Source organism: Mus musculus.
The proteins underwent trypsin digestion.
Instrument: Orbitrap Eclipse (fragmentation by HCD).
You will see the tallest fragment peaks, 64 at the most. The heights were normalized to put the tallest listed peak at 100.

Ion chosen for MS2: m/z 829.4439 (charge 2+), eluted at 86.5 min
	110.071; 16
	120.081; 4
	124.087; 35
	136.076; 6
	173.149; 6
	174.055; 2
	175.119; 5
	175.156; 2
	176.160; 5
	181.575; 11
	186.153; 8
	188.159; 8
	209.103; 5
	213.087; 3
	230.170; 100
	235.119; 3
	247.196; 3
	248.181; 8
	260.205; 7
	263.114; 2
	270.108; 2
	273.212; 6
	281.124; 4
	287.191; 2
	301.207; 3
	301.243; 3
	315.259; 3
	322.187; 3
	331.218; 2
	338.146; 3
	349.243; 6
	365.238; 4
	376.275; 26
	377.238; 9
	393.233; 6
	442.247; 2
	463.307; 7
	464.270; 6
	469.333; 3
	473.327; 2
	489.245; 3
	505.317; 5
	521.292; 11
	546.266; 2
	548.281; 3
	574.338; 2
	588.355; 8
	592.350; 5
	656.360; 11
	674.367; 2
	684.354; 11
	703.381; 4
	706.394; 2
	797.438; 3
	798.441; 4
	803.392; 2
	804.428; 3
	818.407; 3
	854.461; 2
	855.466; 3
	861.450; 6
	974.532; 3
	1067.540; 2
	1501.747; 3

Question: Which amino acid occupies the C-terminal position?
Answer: Residue: lysine (K).

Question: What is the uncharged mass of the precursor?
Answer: Neutral mass = 2 × (m/z − 1.00728) = 1656.873 Da.

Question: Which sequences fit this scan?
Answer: (tmt)-FSGYLGPDESK(tmt)
Conf.: almost certain

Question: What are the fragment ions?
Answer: 120.081 immonium F; 136.076 immonium Y; 230.170 intact tag; 270.108 GPD internal; 349.243 a1; 376.275 y1; 377.238 b1; 463.307 y2; 464.270 b2; 521.292 b3; 574.338 y3-H2O; 592.350 y3; 656.360 a4; 684.354 b4; 797.438 b5; 804.428 y5; 854.461 b6; 861.450 y6; 974.532 y7

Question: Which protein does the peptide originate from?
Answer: S-formylglutathione hydrolase (Esd, Q9R0P3), residues 188 to 198.

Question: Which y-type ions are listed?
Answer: y1, y2, y3, y5, y6 and y7.

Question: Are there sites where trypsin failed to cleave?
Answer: Missed cleavages: none.

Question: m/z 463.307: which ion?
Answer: m/z: 463.307 | Ion: y2 | Description: the last 2 residues (SK), charge 1+